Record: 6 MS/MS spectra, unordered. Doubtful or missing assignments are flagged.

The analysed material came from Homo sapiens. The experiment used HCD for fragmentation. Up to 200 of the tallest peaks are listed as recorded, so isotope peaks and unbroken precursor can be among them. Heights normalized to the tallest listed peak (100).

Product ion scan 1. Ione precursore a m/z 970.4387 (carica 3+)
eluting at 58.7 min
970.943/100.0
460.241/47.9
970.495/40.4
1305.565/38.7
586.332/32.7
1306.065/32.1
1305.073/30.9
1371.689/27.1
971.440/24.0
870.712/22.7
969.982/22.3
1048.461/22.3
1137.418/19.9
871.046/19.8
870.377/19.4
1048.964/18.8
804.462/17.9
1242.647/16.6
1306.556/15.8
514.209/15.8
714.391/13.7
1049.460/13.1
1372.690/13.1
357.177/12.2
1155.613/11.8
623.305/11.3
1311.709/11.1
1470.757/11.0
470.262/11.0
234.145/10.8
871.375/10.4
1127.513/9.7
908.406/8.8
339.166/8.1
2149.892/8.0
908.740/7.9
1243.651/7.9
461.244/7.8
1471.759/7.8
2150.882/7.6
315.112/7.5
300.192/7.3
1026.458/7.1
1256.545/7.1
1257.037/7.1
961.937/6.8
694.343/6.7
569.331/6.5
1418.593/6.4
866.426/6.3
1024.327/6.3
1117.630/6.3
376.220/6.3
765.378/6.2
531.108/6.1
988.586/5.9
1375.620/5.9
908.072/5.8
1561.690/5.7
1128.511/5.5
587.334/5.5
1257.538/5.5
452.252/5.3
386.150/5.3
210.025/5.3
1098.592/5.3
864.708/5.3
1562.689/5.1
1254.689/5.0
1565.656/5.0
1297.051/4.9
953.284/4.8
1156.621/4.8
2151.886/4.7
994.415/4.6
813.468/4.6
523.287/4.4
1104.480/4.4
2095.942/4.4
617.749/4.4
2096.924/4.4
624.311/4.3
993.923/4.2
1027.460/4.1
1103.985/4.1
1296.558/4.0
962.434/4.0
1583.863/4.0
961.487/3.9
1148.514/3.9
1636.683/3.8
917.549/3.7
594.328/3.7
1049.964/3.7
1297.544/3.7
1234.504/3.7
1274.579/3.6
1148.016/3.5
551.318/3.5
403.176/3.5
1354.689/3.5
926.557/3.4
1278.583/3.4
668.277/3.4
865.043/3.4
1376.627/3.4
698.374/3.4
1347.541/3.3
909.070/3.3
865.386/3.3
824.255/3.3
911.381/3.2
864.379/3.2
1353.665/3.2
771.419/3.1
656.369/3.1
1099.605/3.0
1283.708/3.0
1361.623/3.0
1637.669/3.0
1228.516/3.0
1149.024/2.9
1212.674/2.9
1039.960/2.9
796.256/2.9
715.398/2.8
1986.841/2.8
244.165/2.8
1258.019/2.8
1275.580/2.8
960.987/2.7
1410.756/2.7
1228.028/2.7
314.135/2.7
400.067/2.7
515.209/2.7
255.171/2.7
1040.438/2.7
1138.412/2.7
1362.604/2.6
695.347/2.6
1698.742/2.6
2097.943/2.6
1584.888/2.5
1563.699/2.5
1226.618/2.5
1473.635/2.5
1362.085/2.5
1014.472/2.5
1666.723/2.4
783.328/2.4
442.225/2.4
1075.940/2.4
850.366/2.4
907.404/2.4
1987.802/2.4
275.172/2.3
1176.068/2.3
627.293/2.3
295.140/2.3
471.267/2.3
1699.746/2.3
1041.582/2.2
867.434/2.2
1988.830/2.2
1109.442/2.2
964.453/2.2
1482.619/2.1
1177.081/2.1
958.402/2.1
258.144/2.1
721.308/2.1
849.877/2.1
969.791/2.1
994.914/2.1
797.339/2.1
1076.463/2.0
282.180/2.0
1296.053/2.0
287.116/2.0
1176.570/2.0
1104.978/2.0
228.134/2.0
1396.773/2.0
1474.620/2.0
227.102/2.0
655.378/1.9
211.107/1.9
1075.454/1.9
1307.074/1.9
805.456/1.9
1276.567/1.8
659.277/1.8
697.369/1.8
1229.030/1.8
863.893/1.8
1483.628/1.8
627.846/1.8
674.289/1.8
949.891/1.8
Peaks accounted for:
m/z 234.145: y2 +SK
m/z 460.241: y4 +PE
m/z 623.305: y5 +Y
m/z 694.343: y6 +A
m/z 765.378: y7 +A
m/z 866.426: y8 +T
m/z 1026.458: y9 +C[+57.0215]
m/z 1127.513: y10 +T
m/z 1274.579: y11 +F
m/z 1375.620: y12 +T
m/z 1256.545: y22²⁺
m/z 1305.073: y23²⁺ +P
m/z 1361.623: y24²⁺ +L
m/z 300.192: b3 +SVL
m/z 1296.558: y23-NH3²⁺
m/z 282.180: b3-H2O
m/z 964.453: precursor-NH3³⁺
m/z 314.135: int(PES)
m/z 315.112: int(PGC[+57.0215])
m/z 386.150: int(PGC[+57.0215]A)
m/z 461.244: y4 isotope
m/z 624.311: y5 isotope
m/z 695.347: y6 isotope
m/z 867.434: y8 isotope
m/z 1027.460: y9 isotope
m/z 1128.511: y10 isotope
m/z 1257.037: y22²⁺ isotope
m/z 1257.538: y22²⁺ 2nd isotope
m/z 1275.580: y11 isotope
m/z 1297.051: y23-NH3²⁺ isotope
m/z 1297.544: y23-NH3²⁺ 2nd isotope
m/z 1305.565: y23²⁺ isotope
m/z 1306.065: y23²⁺ 2nd isotope
m/z 1306.556: y23²⁺ 3rd isotope
m/z 1376.627: y12 isotope
Putative peptide: SVLPGC[+57.0215]AEPWNHGKTFTC[+57.0215]TAAYPESK at M+1
Chance of being right: 0.90
Mods: carbamidomethylation on C6 and carbamidomethylation on C18
Explained intensity: 24%
Organism: Homo sapiens

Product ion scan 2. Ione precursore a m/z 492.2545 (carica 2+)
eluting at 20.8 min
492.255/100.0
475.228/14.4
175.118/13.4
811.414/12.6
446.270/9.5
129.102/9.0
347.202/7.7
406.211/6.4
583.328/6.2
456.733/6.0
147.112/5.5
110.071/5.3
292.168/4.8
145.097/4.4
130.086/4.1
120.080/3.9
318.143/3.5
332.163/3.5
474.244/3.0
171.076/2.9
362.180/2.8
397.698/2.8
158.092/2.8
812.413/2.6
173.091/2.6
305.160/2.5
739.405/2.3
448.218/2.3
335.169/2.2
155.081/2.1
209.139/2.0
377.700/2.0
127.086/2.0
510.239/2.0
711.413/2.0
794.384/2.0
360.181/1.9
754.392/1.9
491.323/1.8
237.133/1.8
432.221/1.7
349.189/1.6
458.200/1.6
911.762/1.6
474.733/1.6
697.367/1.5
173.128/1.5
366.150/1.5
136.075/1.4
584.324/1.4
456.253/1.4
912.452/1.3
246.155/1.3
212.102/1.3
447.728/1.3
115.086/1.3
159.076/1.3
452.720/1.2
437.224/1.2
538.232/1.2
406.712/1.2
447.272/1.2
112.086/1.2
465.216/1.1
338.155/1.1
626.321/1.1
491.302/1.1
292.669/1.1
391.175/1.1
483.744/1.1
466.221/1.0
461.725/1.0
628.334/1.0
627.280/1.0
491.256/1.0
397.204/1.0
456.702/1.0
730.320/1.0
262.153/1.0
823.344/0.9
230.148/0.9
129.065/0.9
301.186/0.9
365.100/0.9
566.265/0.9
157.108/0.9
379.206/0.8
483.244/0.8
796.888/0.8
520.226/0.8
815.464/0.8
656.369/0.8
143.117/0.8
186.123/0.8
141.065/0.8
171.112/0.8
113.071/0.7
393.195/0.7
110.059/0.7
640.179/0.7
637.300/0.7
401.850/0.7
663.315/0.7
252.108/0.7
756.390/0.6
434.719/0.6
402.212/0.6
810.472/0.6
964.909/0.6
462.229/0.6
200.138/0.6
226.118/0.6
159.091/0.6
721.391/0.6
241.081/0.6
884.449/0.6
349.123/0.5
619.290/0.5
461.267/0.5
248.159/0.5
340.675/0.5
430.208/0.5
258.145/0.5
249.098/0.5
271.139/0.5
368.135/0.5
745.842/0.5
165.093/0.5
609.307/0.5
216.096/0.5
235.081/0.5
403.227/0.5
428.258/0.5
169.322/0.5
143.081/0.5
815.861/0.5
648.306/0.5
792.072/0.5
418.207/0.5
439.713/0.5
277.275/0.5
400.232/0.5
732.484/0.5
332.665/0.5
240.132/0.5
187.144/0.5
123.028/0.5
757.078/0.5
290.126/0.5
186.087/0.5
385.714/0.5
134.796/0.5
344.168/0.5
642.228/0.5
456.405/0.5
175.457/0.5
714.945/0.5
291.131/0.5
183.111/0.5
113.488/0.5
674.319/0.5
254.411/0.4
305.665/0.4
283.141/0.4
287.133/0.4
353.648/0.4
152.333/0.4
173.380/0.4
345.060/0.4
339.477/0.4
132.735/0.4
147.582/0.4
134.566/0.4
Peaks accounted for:
m/z 175.118: y1 +R
m/z 246.155: y2 +A
m/z 347.202: y3 +T
m/z 446.270: y4 +V
m/z 583.328: y5 +H
m/z 292.168: y5²⁺
m/z 697.367: y6 +N
m/z 349.189: y6²⁺
m/z 754.392: y7 +G
m/z 377.700: y7²⁺
m/z 811.414: y8 +G
m/z 406.211: y8²⁺
m/z 912.452: y9 +T
m/z 456.733: y9²⁺
m/z 173.091: b2 +AT
m/z 287.133: b4 +GG
m/z 538.232: b6 +NH
m/z 637.300: b7 +V
m/z 157.108: y1-H2O
m/z 158.092: y1-NH3
m/z 428.258: y4-H2O
m/z 340.675: y6-NH3²⁺
m/z 794.384: y8-NH3
m/z 397.204: y8-H2O²⁺
m/z 397.698: y8-NH3²⁺
m/z 447.728: y9-H2O²⁺
m/z 448.218: y9-NH3²⁺
m/z 155.081: b2-H2O
m/z 212.102: b3-H2O
m/z 520.226: b6-H2O
m/z 619.290: b7-H2O
m/z 145.097: a2
m/z 510.239: a6
m/z 609.307: a7
m/z 483.244: precursor-H2O²⁺
m/z 483.744: precursor-NH3²⁺
m/z 492.255: precursor²⁺
m/z 141.065: int(TG-H2O)
m/z 159.076: int(TG)
m/z 209.139: int(HV-CO)
m/z 216.096: int(TGG)
m/z 237.133: int(HV)
m/z 252.108: int(NH)
m/z 366.150: int(GGNH)
m/z 110.071: Imm-H
m/z 112.086: Imm-R-NH3
m/z 292.669: y5²⁺ isotope
m/z 406.712: y8²⁺ isotope
m/z 447.272: y4 isotope
m/z 812.413: y8 isotope
Putative peptide: ATGGNHVTAR
Chance of being right: 0.99
Mods: none
Mass error: +0.0 ppm
Explained intensity: 62%
Organism: Homo sapiens

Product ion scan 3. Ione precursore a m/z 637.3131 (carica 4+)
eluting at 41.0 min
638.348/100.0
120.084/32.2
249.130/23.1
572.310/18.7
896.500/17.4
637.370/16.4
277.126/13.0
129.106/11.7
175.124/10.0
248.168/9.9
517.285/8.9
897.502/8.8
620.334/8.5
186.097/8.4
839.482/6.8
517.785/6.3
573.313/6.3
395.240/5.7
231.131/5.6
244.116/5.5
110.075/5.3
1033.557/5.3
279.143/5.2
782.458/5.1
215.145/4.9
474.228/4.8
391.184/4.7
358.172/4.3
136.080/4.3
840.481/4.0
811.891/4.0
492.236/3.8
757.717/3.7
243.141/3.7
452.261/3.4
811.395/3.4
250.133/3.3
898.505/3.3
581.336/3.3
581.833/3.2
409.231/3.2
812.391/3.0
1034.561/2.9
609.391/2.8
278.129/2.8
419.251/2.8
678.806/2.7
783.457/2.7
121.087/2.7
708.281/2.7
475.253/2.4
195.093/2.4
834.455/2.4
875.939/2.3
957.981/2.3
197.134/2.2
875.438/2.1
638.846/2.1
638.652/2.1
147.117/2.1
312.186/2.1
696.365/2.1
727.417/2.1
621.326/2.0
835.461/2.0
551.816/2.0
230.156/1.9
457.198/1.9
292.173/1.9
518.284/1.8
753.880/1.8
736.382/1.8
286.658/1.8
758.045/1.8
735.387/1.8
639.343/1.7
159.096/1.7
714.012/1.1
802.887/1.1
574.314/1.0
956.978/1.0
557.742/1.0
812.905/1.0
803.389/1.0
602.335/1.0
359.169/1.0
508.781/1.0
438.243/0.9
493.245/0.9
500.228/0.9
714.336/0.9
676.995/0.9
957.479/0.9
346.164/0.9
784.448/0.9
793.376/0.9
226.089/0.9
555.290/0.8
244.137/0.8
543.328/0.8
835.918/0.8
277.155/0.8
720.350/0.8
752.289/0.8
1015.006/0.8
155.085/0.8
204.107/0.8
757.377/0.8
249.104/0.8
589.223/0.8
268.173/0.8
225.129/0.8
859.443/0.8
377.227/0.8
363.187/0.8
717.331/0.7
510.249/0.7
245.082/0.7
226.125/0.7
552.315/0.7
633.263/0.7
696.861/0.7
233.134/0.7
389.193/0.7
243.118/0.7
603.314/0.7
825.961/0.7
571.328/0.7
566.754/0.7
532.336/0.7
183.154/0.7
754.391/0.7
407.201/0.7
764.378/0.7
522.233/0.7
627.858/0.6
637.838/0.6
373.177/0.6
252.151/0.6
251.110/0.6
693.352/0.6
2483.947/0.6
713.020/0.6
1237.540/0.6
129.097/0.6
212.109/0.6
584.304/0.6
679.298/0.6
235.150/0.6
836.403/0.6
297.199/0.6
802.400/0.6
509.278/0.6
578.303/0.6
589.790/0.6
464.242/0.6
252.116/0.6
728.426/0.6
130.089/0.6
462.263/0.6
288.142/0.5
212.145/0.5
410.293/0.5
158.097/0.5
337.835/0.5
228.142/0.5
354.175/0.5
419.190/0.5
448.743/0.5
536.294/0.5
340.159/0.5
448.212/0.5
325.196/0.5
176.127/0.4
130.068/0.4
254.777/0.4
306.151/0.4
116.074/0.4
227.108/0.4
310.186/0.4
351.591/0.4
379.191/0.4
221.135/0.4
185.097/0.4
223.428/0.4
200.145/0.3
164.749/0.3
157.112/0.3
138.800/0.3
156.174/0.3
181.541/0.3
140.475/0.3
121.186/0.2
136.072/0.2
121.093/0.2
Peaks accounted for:
m/z 448.743: y8²⁺
m/z 578.303: y15³⁺
m/z 277.126: b2 +[+42.0106]-HP
m/z 757.377: b12²⁺
m/z 249.130: a2
m/z 250.133: a2 isotope
m/z 278.129: b2 isotope
Putative peptide: [+42.0106]-HPSYMRDVTVERHGGPLPYHR
Chance of being right: 0.60
Could also be: another sequence or form (prob. 0.40)

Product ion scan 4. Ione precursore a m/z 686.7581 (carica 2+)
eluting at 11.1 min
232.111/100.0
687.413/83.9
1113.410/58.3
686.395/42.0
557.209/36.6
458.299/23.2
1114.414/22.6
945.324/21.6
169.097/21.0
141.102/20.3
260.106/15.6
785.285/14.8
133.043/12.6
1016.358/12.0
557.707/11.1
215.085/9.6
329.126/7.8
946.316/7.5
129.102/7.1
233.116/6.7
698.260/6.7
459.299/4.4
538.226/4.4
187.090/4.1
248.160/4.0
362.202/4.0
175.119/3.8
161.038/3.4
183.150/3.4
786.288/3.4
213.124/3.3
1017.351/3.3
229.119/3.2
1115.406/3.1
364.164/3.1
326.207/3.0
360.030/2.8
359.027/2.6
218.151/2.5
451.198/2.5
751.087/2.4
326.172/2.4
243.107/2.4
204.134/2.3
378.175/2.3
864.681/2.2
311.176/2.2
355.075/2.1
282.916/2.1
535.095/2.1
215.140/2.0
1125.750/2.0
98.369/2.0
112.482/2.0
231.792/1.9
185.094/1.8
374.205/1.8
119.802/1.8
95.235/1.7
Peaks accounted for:
m/z 204.134: y2 +GK
m/z 364.164: y3 +C[+57.0215]
m/z 451.198: y4 +S
m/z 538.226: y5 +S
m/z 698.260: y6 +C[+57.0215]
m/z 785.285: y7 +S
m/z 945.324: y8 +C[+57.0215]
m/z 1016.358: y9 +A
m/z 1113.410: y10 +P
m/z 557.209: y10²⁺
m/z 260.106: b2 +C[+57.0215]V
m/z 129.102: y1-H2O
m/z 133.043: a1
m/z 232.111: a2
m/z 141.102: int(PA-CO)
m/z 169.097: int(PA)
m/z 329.126: int(PAC[+57.0215])
m/z 233.116: a2 isotope
m/z 557.707: y10²⁺ isotope
m/z 786.288: y7 isotope
m/z 1114.414: y10 isotope
Putative peptide: C[+57.0215]VPAC[+57.0215]SC[+57.0215]SSC[+57.0215]GK
Chance of being right: 0.99
Mods: carbamidomethylation on C1, carbamidomethylation on C5, carbamidomethylation on C7 and carbamidomethylation on C10
Mass error: -1.7 ppm
Explained intensity: 61%

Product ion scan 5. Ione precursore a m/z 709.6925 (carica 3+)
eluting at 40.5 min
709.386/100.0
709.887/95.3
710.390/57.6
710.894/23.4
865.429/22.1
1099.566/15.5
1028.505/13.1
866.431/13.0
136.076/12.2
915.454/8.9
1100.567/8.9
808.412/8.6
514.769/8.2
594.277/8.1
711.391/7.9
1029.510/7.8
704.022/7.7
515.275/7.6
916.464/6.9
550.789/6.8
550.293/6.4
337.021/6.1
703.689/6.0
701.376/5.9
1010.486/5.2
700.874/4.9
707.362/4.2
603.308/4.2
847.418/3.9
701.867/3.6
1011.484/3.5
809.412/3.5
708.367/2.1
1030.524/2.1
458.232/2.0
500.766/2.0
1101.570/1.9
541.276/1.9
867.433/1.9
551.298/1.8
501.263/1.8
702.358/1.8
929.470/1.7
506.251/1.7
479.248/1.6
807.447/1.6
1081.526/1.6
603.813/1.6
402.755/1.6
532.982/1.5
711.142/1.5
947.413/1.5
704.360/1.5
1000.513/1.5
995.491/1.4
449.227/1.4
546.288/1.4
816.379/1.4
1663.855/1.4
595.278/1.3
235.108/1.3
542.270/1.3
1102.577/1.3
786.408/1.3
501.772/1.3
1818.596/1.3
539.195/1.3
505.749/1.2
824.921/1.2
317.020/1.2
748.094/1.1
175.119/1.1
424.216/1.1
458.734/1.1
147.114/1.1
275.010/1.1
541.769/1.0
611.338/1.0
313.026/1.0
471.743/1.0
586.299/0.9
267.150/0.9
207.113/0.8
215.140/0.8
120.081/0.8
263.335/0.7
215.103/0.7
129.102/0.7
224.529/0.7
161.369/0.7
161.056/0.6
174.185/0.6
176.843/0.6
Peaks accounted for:
m/z 147.114: y1 +K
m/z 479.248: y5
m/z 594.277: y6 +D
m/z 707.362: y7 +L
m/z 808.412: y8 +T
m/z 865.429: y9 +G
m/z 1028.505: y10 +Y
m/z 786.408: b7
m/z 915.454: b8 +E
m/z 458.232: b8²⁺
m/z 514.769: b9²⁺ +I
m/z 1099.566: b10 +A
m/z 550.293: b10²⁺
m/z 824.921: b15²⁺
m/z 129.102: y1-H2O
m/z 847.418: y9-H2O
m/z 424.216: y9-H2O²⁺
m/z 1010.486: y10-H2O
m/z 505.749: y10-H2O²⁺
m/z 1081.526: y11-H2O
m/z 449.227: b8-H2O²⁺
m/z 506.251: b9-NH3²⁺
m/z 541.276: b10-H2O²⁺
m/z 541.769: b10-NH3²⁺
m/z 703.689: precursor-H2O³⁺
m/z 207.113: int(AY-CO)
m/z 215.140: int(TL)
m/z 235.108: int(AY)
m/z 136.076: Imm-Y
m/z 458.734: b8²⁺ isotope
m/z 515.275: b9²⁺ isotope
m/z 542.270: b10-NH3²⁺ isotope
m/z 595.278: y6 isotope
m/z 704.022: precursor-H2O³⁺ isotope
m/z 704.360: precursor-H2O³⁺ 2nd isotope
m/z 708.367: y7 isotope
m/z 809.412: y8 isotope
m/z 866.431: y9 isotope
m/z 867.433: y9 2nd isotope
m/z 916.464: b8 isotope
m/z 1011.484: y10-H2O isotope
m/z 1029.510: y10 isotope
m/z 1100.567: b10 isotope
m/z 1101.570: b10 2nd isotope
m/z 1102.577: b10 3rd isotope
Putative peptide: EDLAKQTEIAYGTLDSGSTK
Chance of being right: 0.90
Mods: none
Mass error: +8.3 ppm
Explained intensity: 37%

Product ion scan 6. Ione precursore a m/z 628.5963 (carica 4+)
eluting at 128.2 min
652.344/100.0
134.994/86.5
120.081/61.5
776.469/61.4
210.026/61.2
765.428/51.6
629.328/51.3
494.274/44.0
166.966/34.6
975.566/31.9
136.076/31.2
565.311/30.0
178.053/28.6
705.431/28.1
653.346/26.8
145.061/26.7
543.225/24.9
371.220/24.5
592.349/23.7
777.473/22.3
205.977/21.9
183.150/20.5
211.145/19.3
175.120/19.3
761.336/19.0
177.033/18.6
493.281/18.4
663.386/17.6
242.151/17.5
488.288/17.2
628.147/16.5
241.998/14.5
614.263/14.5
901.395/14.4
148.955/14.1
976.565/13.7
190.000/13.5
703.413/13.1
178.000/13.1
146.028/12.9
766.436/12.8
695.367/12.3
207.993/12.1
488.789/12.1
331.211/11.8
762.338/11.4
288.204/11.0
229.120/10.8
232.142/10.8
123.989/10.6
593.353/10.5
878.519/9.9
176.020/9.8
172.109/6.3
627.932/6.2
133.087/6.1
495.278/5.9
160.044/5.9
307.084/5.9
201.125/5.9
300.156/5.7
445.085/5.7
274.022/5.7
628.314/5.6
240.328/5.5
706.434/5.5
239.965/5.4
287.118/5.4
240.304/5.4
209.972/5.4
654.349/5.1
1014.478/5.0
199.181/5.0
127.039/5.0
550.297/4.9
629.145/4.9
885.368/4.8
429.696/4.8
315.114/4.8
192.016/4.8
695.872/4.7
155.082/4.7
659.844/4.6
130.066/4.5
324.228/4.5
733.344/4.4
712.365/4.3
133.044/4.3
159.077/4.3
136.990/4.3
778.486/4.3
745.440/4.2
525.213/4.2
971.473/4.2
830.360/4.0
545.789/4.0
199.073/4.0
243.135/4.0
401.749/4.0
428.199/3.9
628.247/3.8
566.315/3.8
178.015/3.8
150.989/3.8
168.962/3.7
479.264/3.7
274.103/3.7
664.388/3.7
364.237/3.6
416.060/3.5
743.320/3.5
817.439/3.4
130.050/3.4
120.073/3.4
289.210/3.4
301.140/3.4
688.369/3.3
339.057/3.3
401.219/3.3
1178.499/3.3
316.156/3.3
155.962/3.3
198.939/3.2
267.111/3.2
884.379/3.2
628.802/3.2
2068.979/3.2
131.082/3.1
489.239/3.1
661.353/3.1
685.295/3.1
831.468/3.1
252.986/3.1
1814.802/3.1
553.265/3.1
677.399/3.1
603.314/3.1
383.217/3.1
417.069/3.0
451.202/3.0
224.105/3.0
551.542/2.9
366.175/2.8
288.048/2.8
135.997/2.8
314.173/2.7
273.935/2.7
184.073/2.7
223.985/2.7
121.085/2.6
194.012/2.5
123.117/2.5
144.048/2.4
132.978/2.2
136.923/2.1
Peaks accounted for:
m/z 175.120: y1 +R
m/z 232.142: y2 +G
m/z 331.211: y3 +V
m/z 494.274: y4 +Y
m/z 565.311: y5 +A
m/z 652.344: y6 +S
m/z 765.428: y7 +L
m/z 383.217: y7²⁺
m/z 878.519: y8 +L
m/z 975.566: y9 +P
m/z 488.288: y9²⁺
m/z 364.237: b3 +LIH
m/z 493.281: b4 +E
m/z 592.349: b5 +V
m/z 705.431: b6 +L
m/z 776.469: b7 +A
m/z 545.789: b10²⁺ +PGC[+57.0215]
m/z 659.844: b12²⁺ +LD
m/z 695.367: b13²⁺ +A
m/z 199.181: a2
m/z 131.082: int(SA-CO)
m/z 155.082: int(PG)
m/z 159.077: int(SA)
m/z 183.150: int(PL-CO)
m/z 201.125: int(LS)
m/z 211.145: int(PL)
m/z 229.120: int(EV)
m/z 267.111: int(HE)
m/z 300.156: int(LDA)
m/z 315.114: int(PGC[+57.0215])
m/z 324.228: int(PLL)
m/z 428.199: int(PGC[+57.0215]L)
m/z 479.264: int(IHEV)
m/z 543.225: int(PGC[+57.0215]LD)
m/z 614.263: int(PGC[+57.0215]LDA)
m/z 120.081: Imm-F
m/z 133.044: Imm-C(cam)
m/z 136.076: Imm-Y
m/z 121.085: Imm-F isotope
m/z 488.789: y9²⁺ isotope
m/z 495.278: y4 isotope
m/z 566.315: y5 isotope
m/z 593.353: b5 isotope
m/z 653.346: y6 isotope
m/z 654.349: y6 2nd isotope
m/z 695.872: b13²⁺ isotope
m/z 706.434: b6 isotope
m/z 766.436: y7 isotope
m/z 777.473: b7 isotope
m/z 976.565: y9 isotope
Putative peptide: LIHEVLAPGC[+57.0215]LDAFPLLSAYVGR
Chance of being right: 0.99
Mods: carbamidomethylation on C10
Mass error: +8.2 ppm
Explained intensity: 49%
Organism: Homo sapiens